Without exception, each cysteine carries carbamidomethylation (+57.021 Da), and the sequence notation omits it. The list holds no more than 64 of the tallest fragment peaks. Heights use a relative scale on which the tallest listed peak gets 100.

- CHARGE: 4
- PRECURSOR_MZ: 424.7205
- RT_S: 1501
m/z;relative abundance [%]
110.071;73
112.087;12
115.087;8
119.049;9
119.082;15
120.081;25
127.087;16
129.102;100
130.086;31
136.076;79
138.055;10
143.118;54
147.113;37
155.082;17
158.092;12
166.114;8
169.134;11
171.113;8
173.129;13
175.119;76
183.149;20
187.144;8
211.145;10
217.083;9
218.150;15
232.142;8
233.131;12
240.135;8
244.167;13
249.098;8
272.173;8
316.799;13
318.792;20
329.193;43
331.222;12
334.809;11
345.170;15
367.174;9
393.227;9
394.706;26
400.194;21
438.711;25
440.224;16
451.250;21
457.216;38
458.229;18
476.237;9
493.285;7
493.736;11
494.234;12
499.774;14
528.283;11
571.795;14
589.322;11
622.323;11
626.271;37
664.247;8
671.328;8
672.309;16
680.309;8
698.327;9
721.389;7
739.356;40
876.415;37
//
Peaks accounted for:
immonium R-NH3: 112.09
y_1-NH3: 158.09
y_2^2: 166.11
y_1: 175.12
y_2: 331.22
y_6^2: 345.17
y_7^2: 394.71
b_4: 400.19
y_8^2: 451.25
b_5: 457.22
y_9^2: 499.77
y_10^2: 528.28
y_11^2: 571.80
y_6-H2O: 671.33
y_6-NH3: 672.31
b_8-H2O: 680.31
b_8: 698.33
Rank 1: GRADGPSGPLVGGEDRR (99%)
Monoisotopic mass: 1694.8448 Da; Mass error: +4.7 ppm; Bonds covered: 10 of 16; Protein's organism: Oryctolagus cuniculus; Measured neutral mass: 1694.853 Da; Residues whose order the peaks leave open: G1-D4, G12-D15

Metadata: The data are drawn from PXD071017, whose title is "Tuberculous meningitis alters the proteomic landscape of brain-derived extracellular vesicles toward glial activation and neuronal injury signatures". The sample under study is from Oryctolagus cuniculus. Conditions of this sample: material: brain-derived extracellular vesicles. Proteins were proteolysed with trypsin. Instrument: Orbitrap Exploris 240.